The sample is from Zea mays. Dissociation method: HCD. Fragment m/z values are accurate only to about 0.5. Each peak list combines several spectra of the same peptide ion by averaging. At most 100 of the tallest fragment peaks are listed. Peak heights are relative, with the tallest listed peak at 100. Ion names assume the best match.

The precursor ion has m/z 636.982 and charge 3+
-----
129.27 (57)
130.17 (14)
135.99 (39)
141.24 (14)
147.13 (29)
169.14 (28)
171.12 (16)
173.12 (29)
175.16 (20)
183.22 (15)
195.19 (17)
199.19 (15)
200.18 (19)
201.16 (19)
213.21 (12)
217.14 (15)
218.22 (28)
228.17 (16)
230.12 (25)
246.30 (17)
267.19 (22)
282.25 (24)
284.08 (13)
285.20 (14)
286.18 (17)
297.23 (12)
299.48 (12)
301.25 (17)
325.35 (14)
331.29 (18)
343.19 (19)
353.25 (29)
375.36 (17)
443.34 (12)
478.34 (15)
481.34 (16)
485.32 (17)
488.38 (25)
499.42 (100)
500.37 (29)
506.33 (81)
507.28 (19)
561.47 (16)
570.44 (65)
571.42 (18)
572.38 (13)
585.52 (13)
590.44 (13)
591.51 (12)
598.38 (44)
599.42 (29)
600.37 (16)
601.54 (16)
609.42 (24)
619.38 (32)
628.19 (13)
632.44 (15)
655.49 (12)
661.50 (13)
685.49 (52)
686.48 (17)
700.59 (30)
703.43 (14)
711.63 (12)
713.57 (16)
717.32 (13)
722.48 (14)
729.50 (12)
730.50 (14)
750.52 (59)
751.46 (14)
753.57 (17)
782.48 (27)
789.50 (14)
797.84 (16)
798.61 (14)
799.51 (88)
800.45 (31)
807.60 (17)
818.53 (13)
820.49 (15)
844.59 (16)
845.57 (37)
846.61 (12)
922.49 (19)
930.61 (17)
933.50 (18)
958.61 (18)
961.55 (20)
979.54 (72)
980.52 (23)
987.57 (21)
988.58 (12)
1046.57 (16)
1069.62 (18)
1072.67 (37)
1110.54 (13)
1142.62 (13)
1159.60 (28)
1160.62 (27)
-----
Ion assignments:
147.13,y1
218.22,y2
331.29,y3
499.42,y5
570.44,y6
685.49,y7
799.51,y8
930.61,y9
987.57,y10
1159.60,y12
195.19,b2
506.33,b5
750.52,b7
922.49,b9
979.54,b10
1110.54,b11
200.18,y2-H2O
201.16,y2-NH3
782.48,y8-NH3
619.38,b6-H2O
789.50,b8-H2O
961.55,b10-H2O
478.34,a5
609.42,a6
722.48,a7
481.34,y5-H2O or b10-H2O 2+
500.37,y5 isotope
507.28,b5 isotope
571.42,y6 isotope
686.48,y7 isotope
751.46,b7 isotope
800.45,y8 isotope
980.52,b10 isotope
988.58,y10 isotope
Sequences that fit:
- HGPTLMIGDGMNDAPALAK (99%)
Theoretical neutral mass: 1907.9234 Da; Matched intensity: 46%; Order not shown by the fragments: H1-G2, P3-L5, M6-I7, G8-D9, P15-A16